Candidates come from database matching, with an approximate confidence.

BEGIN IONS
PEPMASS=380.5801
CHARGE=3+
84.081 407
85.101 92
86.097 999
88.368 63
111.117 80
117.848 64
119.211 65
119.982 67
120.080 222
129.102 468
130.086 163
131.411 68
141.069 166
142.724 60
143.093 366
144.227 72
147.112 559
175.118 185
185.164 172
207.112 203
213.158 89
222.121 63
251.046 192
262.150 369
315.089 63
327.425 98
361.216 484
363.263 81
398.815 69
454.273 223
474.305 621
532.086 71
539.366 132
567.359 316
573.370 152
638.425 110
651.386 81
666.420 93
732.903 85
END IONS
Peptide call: VRPTIVLVSR (0.99)
Modifications: none | Formula: C51H94N16O13 | Monoisotopic mass: 1138.7186 Da | Bonds covered: 6 of 9 | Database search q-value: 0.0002 | From protein: CarboxypepD_reg-like domain-containing protein (SAMN05444388_11198, A0A1M5TEN5) | Residues: 752-761 | Organism: Flavobacterium johnsoniae | Order not fixed by the main ion series: V1-T4
Fragment assignments: 175.118 is y1, 262.150 is y2, 361.216 is y3, 474.305 is y4, 573.370 is y5, 454.273 is b4, 567.359 is b5, 666.420 is b6, 120.080 is b2-NH3++, 539.366 is a5, 185.164 is internal IV-CO, 213.158 is internal IV, 86.097 is immonium L/I

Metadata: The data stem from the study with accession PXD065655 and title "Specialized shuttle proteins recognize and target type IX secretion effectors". The biological source of the sample is Flavobacterium johnsoniae. Recorded for this sample: strain: CJ1827 (streptomycin-resistant derivative of ATCC 17061); material: cell lysate; medium: Casitone Yeast Extract (CYE); extract: anti-GFP co-immunoprecipitation after DSSO cross-linking. enzyme=trypsin. Instrument for these spectra: Q Exactive Plus. Fragment m/z values are singly charged equivalents where a charge could be assigned, and as recorded otherwise.